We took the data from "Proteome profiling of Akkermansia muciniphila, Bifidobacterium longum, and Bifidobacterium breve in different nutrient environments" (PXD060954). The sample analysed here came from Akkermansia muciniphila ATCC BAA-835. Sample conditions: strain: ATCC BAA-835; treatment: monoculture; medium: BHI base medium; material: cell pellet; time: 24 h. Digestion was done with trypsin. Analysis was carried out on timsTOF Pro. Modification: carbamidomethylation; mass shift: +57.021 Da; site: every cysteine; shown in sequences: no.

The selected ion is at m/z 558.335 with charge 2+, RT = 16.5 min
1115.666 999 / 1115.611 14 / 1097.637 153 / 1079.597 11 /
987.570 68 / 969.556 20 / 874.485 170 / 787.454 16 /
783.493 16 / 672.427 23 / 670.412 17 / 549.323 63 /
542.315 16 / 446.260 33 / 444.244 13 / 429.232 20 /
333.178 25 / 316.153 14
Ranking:
- KLSDILLGEK (secure)
Mods: none
Molecular formula: C50H90N12O16
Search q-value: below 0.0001
Protein: DNA-directed RNA polymerase subunit beta (rpoB, B2UQY2)
Species: Akkermansia muciniphila
Measured neutral mass: 1114.655 Da
What each peak is: 316.153 y3-17 | 333.178 y3 | 429.232 y4-17 | 444.244 b4 | 446.260 y4 | 542.315 y5-17 | 670.412 b6 | 672.427 y6 | 783.493 b7 | 787.454 y7 | 874.485 y8 | 969.556 b9 | 987.570 y9 | 1115.666 precursor